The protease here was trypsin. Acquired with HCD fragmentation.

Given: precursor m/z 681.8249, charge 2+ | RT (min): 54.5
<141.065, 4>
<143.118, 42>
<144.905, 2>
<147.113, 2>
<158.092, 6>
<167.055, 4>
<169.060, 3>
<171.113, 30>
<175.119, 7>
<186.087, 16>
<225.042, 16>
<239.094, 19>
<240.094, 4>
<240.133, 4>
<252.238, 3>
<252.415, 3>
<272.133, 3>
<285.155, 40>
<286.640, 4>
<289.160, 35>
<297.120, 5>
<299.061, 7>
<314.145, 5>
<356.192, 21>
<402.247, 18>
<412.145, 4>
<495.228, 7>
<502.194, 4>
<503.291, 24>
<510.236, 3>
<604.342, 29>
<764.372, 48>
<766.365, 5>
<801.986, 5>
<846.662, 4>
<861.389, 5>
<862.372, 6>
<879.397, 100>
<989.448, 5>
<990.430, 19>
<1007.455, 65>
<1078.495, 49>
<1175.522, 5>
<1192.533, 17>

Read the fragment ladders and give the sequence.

Neutral mass 1361.635 Da (precursor m/z 681.8249, 2+).

y series, C-terminal end first, starting from the mass of water plus a proton (19.018):
y1 175.119: +156.101 = R
y2 289.160: +114.041 = N
y3 402.247: +113.087 = L/I
y4 503.291: +101.044 = T
y5 604.342: +101.051 = T
y6 764.372: +160.030 = C(+57.02)
y7 879.397: +115.025 = D
y8 1007.455: +128.058 = Q
y9 1078.495: +71.040 = A
y10 1192.533: +114.038 = N
Spacing between the final y ion and MH+: 170.11 = perhaps A + V, or G + L/I (order unknown)

b series | from N-terminus | start H+ (1.007):
b2 171.113: +170.106 = perhaps A + V, or G + L/I (order unknown)
b3 285.155: +114.042 = N
b4 356.192: +71.037 = A

That gives [170.106 Da]NAQDC(+57.02)TTLNR; these steps do not settle the rest. Read L as L or I.

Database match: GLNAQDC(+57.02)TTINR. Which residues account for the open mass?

170.106 = GL (calculated 170.106)
Peptide mass: 1361.636 Da (calculated).

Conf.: 0.99
Peak labels:
ion	m/z
a(2)	143.118
y(1)-NH3	158.092
b(2)	171.113
y(1)	175.119
int. NA	186.087
y(2)-NH3	272.133
b(3)	285.155
y(2)	289.160
int. NAQ	314.145
b(4)	356.192
y(3)	402.247
y(8)-H2O^2	495.228
y(4)	503.291
y(5)	604.342
y(6)	764.372
y(7)-H2O	861.389
y(7)-NH3	862.372
y(7)	879.397
y(8)-H2O	989.448
y(8)-NH3	990.430
y(8)	1007.455
y(9)	1078.495
y(10)	1192.533